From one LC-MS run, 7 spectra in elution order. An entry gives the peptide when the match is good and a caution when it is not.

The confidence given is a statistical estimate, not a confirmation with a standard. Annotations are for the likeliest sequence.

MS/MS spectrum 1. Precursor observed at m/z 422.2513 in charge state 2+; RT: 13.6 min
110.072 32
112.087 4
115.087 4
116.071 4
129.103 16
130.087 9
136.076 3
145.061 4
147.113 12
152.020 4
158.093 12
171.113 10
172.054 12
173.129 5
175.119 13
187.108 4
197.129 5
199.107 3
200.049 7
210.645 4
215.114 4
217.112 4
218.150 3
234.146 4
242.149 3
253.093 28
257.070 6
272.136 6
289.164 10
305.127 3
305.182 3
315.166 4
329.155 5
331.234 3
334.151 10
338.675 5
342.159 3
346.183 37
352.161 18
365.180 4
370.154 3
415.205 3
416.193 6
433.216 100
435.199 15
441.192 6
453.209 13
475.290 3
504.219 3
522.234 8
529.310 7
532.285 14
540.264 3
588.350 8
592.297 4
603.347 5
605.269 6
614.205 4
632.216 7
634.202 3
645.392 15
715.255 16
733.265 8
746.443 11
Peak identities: 147.113 -> y1, 218.150 -> y2, 331.234 -> y3, 645.392 -> y6, 746.443 -> y7, 199.107 -> b2, 129.103 -> y1-H2O, 130.087 -> y1-NH3, 171.113 -> a2
Likeliest peptide: PTSVQLAK (fair)
Observed mass: 842.488 Da

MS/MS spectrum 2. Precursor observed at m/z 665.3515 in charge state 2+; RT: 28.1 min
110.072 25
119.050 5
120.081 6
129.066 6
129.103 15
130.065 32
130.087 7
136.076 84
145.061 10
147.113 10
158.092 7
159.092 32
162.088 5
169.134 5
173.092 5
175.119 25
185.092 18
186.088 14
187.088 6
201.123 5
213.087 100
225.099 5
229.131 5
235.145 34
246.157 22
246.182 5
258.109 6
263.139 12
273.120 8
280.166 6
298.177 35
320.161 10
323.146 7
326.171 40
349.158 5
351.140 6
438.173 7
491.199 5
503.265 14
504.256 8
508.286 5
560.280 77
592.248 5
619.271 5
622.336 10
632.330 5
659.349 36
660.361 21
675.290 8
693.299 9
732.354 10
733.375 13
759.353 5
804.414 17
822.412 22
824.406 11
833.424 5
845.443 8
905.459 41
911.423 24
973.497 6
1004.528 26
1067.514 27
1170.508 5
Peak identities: 147.113 -> y1, 246.182 -> y2, 632.330 -> y5, 733.375 -> y6, 804.414 -> y7, 905.459 -> y8, 1004.528 -> y9, 213.087 -> b2, 326.171 -> b3, 129.103 -> y1-H2O, 130.087 -> y1-NH3, 185.092 -> a2, 298.177 -> a3
Likeliest peptide: [Delta:H(2)C(2)]-EGIVTATEQEVK (good)
PTMs: an acetaldehyde adduct on the N-terminus
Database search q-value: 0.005
Observed mass: 1328.688 Da

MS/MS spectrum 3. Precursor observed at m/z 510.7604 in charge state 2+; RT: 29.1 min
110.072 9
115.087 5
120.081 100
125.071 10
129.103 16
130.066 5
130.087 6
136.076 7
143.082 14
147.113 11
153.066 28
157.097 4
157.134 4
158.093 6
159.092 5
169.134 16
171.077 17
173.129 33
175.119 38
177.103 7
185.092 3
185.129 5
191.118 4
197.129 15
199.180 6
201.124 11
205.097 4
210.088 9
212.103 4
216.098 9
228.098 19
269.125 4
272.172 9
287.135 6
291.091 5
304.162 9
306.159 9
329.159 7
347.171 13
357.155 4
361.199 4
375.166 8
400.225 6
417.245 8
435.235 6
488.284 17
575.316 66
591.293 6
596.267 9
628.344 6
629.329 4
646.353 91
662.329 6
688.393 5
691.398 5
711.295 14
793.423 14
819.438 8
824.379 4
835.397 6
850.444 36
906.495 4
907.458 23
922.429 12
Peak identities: 175.119 -> y1, 304.162 -> y2, 417.245 -> y3, 488.284 -> y4, 575.316 -> y5, 646.353 -> y6, 793.423 -> y7, 850.444 -> y8, 907.458 -> y9, 171.077 -> b2, 228.098 -> b3, 375.166 -> b4, 158.093 -> y1-NH3, 287.135 -> y2-NH3, 628.344 -> y6-H2O, 629.329 -> y6-NH3, 153.066 -> b2-H2O, 210.088 -> b3-H2O, 357.155 -> b4-H2O, 143.082 -> a2, 347.171 -> a4, 157.134 -> internal AL-CO, 177.103 -> internal GF-CO, 185.129 -> internal AL, 205.097 -> internal GF, 120.081 -> imm F
Likeliest peptide: [Acetyl]-AGGFASALER (fair)
Observed mass: 1019.506 Da

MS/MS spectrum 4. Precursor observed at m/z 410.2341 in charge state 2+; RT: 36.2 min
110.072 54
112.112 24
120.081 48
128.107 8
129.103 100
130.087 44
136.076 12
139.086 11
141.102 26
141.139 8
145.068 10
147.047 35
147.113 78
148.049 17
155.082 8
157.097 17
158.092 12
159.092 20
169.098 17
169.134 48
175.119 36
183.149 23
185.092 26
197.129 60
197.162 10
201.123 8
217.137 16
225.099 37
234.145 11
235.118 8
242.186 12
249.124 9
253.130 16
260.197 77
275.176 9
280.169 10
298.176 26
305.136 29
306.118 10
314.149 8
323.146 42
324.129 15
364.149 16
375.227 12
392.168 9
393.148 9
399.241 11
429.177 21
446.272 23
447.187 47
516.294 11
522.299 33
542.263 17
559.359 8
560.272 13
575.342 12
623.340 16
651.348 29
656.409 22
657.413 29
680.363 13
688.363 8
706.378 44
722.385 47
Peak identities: 147.113 -> y1, 260.197 -> y2, 375.227 -> y3, 623.340 -> y5, 680.363 -> y6, 197.129 -> b2, 298.176 -> b3, 560.272 -> b5, 129.103 -> y1-H2O, 130.087 -> y1-NH3, 242.186 -> y2-H2O, 280.169 -> b3-H2O, 542.263 -> b5-H2O, 112.112 -> a1, 169.134 -> a2, 364.149 -> internal TFD, 120.081 -> imm F
Likeliest peptide: [Delta:H(2)C(2)]-IGTFDLK (tentative)
Observed mass: 818.454 Da

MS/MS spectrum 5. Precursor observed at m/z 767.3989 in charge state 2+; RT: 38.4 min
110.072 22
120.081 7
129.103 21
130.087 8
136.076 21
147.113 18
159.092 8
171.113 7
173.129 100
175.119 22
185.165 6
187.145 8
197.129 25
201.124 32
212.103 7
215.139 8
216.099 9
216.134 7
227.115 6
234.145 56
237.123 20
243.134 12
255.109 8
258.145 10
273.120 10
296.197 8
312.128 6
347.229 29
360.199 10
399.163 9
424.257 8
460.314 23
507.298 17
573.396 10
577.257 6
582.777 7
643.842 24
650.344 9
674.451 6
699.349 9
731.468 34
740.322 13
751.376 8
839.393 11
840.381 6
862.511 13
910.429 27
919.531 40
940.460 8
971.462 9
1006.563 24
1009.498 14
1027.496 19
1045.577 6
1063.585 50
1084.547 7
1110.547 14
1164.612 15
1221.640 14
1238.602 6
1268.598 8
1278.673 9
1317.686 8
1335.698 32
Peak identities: 175.119 -> y1, 577.257 -> y5, 740.322 -> y6, 839.393 -> y7, 910.429 -> y8, 1009.498 -> y9, 1110.547 -> y10, 1238.602 -> y11, 197.129 -> b2, 296.197 -> b3, 424.257 -> b4, 273.120 -> y2-NH3, 507.298 -> b5-H2O, 136.076 -> imm Y
Likeliest peptide: [Delta:H(2)C(2)]-LGVQTVAVYSEADR (fair)
Observed mass: 1532.783 Da

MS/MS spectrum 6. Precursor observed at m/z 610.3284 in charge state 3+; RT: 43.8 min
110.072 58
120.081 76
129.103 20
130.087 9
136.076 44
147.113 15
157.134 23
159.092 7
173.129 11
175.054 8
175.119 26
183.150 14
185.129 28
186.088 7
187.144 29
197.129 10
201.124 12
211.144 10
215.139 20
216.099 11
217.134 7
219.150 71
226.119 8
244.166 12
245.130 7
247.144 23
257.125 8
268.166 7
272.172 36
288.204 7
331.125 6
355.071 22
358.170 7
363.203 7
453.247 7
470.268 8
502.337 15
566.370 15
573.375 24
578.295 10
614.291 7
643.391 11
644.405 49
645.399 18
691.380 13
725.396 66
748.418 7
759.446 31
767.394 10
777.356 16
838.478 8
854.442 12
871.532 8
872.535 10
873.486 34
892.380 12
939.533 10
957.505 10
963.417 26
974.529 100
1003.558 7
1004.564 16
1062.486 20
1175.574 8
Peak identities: 175.119 -> y1, 272.172 -> y2, 725.396 -> y6, 363.203 -> y6^2, 838.478 -> y7, 578.295 -> b5, 691.380 -> b6, 854.442 -> b7, 110.072 -> imm H, 136.076 -> imm Y
Likeliest peptide: [Acetyl]-DHGLLIYHIPQVEPR (tentative)
Observed mass: 1827.963 Da

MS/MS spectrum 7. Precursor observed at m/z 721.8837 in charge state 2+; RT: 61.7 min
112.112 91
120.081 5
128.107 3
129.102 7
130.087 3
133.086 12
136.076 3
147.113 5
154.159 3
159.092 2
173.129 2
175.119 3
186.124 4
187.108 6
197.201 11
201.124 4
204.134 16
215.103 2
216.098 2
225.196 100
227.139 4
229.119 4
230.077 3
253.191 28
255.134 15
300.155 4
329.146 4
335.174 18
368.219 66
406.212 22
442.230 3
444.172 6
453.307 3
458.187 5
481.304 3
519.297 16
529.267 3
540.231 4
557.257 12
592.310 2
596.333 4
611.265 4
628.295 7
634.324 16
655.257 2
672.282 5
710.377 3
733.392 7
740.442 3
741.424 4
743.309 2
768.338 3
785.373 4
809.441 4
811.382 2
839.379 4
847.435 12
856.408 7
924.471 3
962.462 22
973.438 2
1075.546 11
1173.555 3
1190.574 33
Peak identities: 147.113 -> y1, 204.134 -> y2, 335.174 -> y3, 406.212 -> y4, 519.297 -> y5, 634.324 -> y6, 733.392 -> y7, 847.435 -> y8, 962.462 -> y9, 1075.546 -> y10, 1190.574 -> y11, 253.191 -> b2, 368.219 -> b3, 481.304 -> b4, 596.333 -> b5, 710.377 -> b6, 809.441 -> b7, 924.471 -> b8, 129.102 -> y1-H2O, 130.087 -> y1-NH3, 186.124 -> y2-H2O, 187.108 -> y2-NH3, 529.267 -> y10-H2O^2, 1173.555 -> y11-NH3, 112.112 -> a1, 225.196 -> a2, 453.307 -> a4, 201.124 -> internal LD-CO, 215.103 -> internal VD, 229.119 -> internal LD, 230.077 -> internal DN, 300.155 -> internal DLA, 329.146 -> internal DNV, 442.230 -> internal IDNV, 444.172 -> internal DNVD, 458.187 -> internal DIDN
Likeliest peptide: [Delta:H(2)C(2)]-ILDIDNVDLAMGK (good)
PTMs: an acetaldehyde adduct on the N-terminus
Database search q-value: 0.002
Observed mass: 1441.753 Da

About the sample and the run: Taxonomy: Homo sapiens. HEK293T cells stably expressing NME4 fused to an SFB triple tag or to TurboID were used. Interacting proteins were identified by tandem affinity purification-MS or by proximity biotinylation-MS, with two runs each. Recorded for this sample: strain: HEK293T; material: cells; treatment: bait: NME4. The proteins underwent trypsin digestion. How were the spectra acquired? On Q Exactive HF, using HCD.